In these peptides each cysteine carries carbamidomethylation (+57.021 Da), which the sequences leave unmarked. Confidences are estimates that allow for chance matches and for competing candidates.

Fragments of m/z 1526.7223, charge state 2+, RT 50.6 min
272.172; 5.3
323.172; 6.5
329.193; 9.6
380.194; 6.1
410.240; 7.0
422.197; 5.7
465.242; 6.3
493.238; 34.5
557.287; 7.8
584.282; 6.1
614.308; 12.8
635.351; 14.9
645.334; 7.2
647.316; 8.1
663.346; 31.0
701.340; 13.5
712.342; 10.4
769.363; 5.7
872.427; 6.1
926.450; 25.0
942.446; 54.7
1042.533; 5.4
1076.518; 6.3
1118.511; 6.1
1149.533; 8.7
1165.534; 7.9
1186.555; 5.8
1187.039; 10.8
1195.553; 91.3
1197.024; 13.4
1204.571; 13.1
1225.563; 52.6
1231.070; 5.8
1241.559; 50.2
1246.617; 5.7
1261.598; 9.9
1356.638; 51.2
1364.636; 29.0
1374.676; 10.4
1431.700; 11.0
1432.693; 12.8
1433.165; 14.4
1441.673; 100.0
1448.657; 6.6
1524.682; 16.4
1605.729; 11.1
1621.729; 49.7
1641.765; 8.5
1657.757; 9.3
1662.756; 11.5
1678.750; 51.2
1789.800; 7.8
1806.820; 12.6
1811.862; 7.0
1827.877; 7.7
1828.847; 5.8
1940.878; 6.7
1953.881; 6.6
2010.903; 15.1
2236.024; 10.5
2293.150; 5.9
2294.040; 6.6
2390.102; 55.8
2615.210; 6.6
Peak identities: 272.172 (y2) | 323.172 (b4-H2O) | 329.193 (y3) | 380.194 (internal-PGPQ) | 493.238 (internal-P[Oxidation]GPPGA) | 557.287 (y5) | 584.282 (internal-PGPQGF) | 614.308 (y6) | 635.351 (a8) | 645.334 (b8-H2O) | 663.346 (b8) | 701.340 (y7) | 942.446 (y10) | 1042.533 (b12) | 1118.511 (y23^2+) | 1186.555 (y25-H2O^2+) | 1187.039 (y25-NH3^2+) | 1195.553 (y25^2+) | 1225.563 (y13) | 1231.070 (y26^2+) | 1246.617 (b14) | 1356.638 (y29^2+) | 1374.676 (b15) | 1431.700 (b16) | 1432.693 (b16 iso1) | 1433.165 (y31-NH3^2+) | 1441.673 (y31^2+) | 1524.682 (y16) | 1621.729 (y17) | 1678.750 (y18) | 1789.800 (y19-NH3) | 1806.820 (y19) | 1827.877 (b20) | 1953.881 (y20) | 2010.903 (y21) | 2236.024 (y23) | 2390.102 (y25) | 2615.210 (y28)
Call: GLP[Oxidation]GPPGAPGPQGFQGPP[Oxidation]GEPGEP[Oxidation]GASGPMGPR (tentative) or GLP[Oxidation]GPPGAPGPQGFQGPPGEP[Oxidation]GEP[Oxidation]GASGPMGPR (speculative)
Positional isomers that this scan does not fully resolve.

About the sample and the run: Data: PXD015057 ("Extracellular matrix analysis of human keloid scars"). The sample was taken from Homo sapiens. The sample: material: dermis (de-epithelialized skin); extract: 4 M guanidine hydrochloride (integral ECM fraction). Digestion enzyme: trypsin. Note that the instrument was Q Exactive.